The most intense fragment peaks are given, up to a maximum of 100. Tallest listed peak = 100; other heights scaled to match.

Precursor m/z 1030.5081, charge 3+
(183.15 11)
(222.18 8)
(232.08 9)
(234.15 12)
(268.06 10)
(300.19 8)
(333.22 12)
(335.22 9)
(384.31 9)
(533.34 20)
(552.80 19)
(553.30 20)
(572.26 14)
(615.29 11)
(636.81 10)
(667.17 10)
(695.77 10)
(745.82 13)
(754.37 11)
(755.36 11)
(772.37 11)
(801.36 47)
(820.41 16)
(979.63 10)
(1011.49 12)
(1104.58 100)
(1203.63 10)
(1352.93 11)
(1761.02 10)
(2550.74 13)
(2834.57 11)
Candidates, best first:
1. GEYTHNVPISVTNATAC[Carbamidomethyl]AVPC[Carbamidomethyl]TNVTVVSK, 0.90
Molecular formula: C131H213N37O45S2
Calculated mass: 3088.4958 Da
Bonds covered: 7 of 28
Protein match: LOW QUALITY PROTEIN: baculoviral IAP repeat-containing protein 6-like (LOC113492500, A0A7E5VBV7)
Location: 301-329
Species: Trichoplusia ni
Precursor neutral mass: 3088.502 Da
Stretches of unproven order: G1-V7, P8-I9, S10-A18, P20-V24, T25-V26, S28-K29
Peak identities: 232.08: AC[Carbamidomethyl] internal, 234.15: y2, 333.22: y3, 533.34: y5, 552.80: y10++, 553.30: y10++ isotope, 572.26: PC[Carbamidomethyl]TNV internal, 801.36: b7, 1011.49: b9, 1104.58: y10, 1203.63: y11

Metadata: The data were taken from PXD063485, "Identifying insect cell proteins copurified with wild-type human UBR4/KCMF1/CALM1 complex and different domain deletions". Species of origin: Trichoplusia ni. Recorded for this sample: strain: High Five cells; material: purified recombinant human UBR4/KCMF1/CALM1 complex with copurified insect proteins; extract: HisTrap affinity and size-exclusion purification. The enzyme used for digestion was trypsin. Run on Orbitrap Exploris 480, fragmented with HCD.